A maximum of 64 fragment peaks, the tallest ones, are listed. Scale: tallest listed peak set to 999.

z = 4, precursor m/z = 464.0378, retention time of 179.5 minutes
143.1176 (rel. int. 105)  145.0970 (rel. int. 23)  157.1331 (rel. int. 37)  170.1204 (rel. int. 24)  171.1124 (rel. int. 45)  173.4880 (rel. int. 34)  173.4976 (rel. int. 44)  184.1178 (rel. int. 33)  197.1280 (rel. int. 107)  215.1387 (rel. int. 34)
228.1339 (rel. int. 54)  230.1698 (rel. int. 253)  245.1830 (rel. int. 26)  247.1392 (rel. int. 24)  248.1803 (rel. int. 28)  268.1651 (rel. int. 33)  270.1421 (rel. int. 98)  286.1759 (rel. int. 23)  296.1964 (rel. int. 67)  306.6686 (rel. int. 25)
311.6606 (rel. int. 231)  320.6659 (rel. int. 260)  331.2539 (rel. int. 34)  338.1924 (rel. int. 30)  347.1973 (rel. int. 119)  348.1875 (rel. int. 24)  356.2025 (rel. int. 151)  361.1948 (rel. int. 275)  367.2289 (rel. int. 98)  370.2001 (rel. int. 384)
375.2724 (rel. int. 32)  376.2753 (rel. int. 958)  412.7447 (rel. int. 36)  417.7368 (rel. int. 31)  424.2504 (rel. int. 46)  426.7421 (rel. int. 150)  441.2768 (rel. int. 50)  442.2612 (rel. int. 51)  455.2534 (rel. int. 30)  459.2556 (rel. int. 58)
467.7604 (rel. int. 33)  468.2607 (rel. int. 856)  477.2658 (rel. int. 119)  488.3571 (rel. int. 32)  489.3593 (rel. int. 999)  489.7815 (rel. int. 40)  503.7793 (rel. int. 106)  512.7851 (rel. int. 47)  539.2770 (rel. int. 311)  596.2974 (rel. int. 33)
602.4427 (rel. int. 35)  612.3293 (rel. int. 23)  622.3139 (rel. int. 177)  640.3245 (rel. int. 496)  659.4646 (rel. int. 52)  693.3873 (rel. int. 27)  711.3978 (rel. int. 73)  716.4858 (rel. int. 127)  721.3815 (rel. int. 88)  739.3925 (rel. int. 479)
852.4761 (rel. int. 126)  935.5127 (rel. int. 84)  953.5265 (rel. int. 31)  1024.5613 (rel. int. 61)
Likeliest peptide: (+229.16)-HGN(+0.98)TVLTALGGILK(+229.16) (0.99)
Calculated monoisotopic mass: 1852.1188 Da
Share of listed intensity explained: 87%
Cleavages seen: 13 of 13
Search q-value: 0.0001
Observed mass: 1852.122 Da
Order taken from the database: none
Peak identities:
143.1176 (rel. int. 105)[internal LG-CO]  145.0970 (rel. int. 23)[unassigned]  157.1331 (rel. int. 37)[unassigned]  170.1204 (rel. int. 24)[unassigned]  171.1124 (rel. int. 45)[internal LG]  173.4880 (rel. int. 34)[unassigned]  173.4976 (rel. int. 44)[unassigned]  184.1178 (rel. int. 33)[b1(2+)]  197.1280 (rel. int. 107)[internal LT-H2O]  215.1387 (rel. int. 34)[internal LT]
228.1339 (rel. int. 54)[internal LGG]  230.1698 (rel. int. 253)[intact tag]  245.1830 (rel. int. 26)[y2(2+)]  247.1392 (rel. int. 24)[unassigned]  248.1803 (rel. int. 28)[unassigned]  268.1651 (rel. int. 33)[internal LTA-H2O]  270.1421 (rel. int. 98)[b3(2+)]  286.1759 (rel. int. 23)[internal LTA]  296.1964 (rel. int. 67)[unassigned]  306.6686 (rel. int. 25)[unassigned]
311.6606 (rel. int. 231)[b4-H2O(2+)]  320.6659 (rel. int. 260)[b4(2+)]  331.2539 (rel. int. 34)[unassigned]  338.1924 (rel. int. 30)[unassigned]  347.1973 (rel. int. 119)[unassigned]  348.1875 (rel. int. 24)[unassigned]  356.2025 (rel. int. 151)[unassigned]  361.1948 (rel. int. 275)[b5-H2O(2+)]  367.2289 (rel. int. 98)[b1]  370.2001 (rel. int. 384)[b5(2+)]
375.2724 (rel. int. 32)[unassigned]  376.2753 (rel. int. 958)[y1]  412.7447 (rel. int. 36)[unassigned]  417.7368 (rel. int. 31)[b6-H2O(2+)]  424.2504 (rel. int. 46)[b2]  426.7421 (rel. int. 150)[b6(2+)]  441.2768 (rel. int. 50)[unassigned]  442.2612 (rel. int. 51)[unassigned]  455.2534 (rel. int. 30)[unassigned]  459.2556 (rel. int. 58)[unassigned]
467.7604 (rel. int. 33)[unassigned]  468.2607 (rel. int. 856)[b7-H2O(2+)]  477.2658 (rel. int. 119)[b7(2+)]  488.3571 (rel. int. 32)[unassigned]  489.3593 (rel. int. 999)[y2]  489.7815 (rel. int. 40)[unassigned]  503.7793 (rel. int. 106)[b8-H2O(2+)]  512.7851 (rel. int. 47)[b8(2+)]  539.2770 (rel. int. 311)[b3]  596.2974 (rel. int. 33)[unassigned]
602.4427 (rel. int. 35)[y3]  612.3293 (rel. int. 23)[a4]  622.3139 (rel. int. 177)[b4-H2O]  640.3245 (rel. int. 496)[b4]  659.4646 (rel. int. 52)[y4]  693.3873 (rel. int. 27)[unassigned]  711.3978 (rel. int. 73)[a5]  716.4858 (rel. int. 127)[y5]  721.3815 (rel. int. 88)[b5-H2O]  739.3925 (rel. int. 479)[b5]
852.4761 (rel. int. 126)[b6]  935.5127 (rel. int. 84)[b7-H2O]  953.5265 (rel. int. 31)[b7]  1024.5613 (rel. int. 61)[b8]

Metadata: Sampled organism(s): Sus scrofa domesticus. Sample conditions: strain: Large White; material: myocardial tissue. Proteolysis: trypsin. For these measurements the instrument was Orbitrap Fusion and fragmentation was done by HCD.